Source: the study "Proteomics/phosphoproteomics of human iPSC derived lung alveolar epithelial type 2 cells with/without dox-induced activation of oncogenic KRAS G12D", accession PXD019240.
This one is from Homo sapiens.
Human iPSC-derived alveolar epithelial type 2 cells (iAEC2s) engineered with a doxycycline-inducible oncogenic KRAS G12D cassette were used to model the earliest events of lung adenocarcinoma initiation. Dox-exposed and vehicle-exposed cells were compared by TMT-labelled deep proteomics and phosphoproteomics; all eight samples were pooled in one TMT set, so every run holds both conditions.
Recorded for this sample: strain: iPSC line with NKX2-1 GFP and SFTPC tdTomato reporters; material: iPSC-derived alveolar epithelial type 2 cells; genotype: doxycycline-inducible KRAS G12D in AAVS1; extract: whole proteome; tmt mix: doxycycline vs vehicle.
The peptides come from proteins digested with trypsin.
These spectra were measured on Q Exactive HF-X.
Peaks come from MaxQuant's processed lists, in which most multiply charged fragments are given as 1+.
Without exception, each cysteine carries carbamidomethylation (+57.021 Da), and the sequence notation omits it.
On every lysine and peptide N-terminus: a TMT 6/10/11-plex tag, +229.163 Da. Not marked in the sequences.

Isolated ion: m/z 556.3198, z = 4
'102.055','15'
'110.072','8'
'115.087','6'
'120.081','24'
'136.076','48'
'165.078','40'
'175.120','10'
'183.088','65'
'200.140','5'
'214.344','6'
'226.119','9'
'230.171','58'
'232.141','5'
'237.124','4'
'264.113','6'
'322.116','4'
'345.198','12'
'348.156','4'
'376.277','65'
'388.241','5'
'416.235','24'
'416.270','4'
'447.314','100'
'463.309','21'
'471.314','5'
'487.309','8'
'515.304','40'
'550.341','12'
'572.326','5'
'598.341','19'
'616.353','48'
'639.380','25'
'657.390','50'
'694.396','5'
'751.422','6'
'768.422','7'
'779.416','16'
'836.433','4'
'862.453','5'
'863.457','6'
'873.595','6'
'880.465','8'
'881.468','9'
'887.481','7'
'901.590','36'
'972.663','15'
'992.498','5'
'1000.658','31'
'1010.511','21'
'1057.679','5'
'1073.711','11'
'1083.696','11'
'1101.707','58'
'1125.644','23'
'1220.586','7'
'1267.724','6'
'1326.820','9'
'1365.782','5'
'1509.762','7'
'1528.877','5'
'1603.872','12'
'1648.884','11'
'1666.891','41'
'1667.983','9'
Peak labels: 376.277 y1 +K | 463.309 y2 +S | 550.341 y3 +S | 694.396 y5 +GS | 416.270 b2 +SV | 901.590 b4 +QK | 1000.658 b5 +V | 1101.707 b6 +T | 1326.820 b8 +PQ | 1528.877 b10 +SD | 1083.696 b6-H2O | 873.595 a4 | 972.663 a5 | 1073.711 a6 | 230.171 whole tag
Putative peptide: SVQKVTPQSDGSSSK
Assignment confidence: very strong, 99%
Could also be: none close
Modifications: only the fixed ones; Chemical formula: C86[13C]12H167N22[15N]3O32; Mass error: -1.0 ppm; Share of listed intensity explained: 30%; Protein match: Heat shock 70 kDa protein 4 (HSPA4, P34932)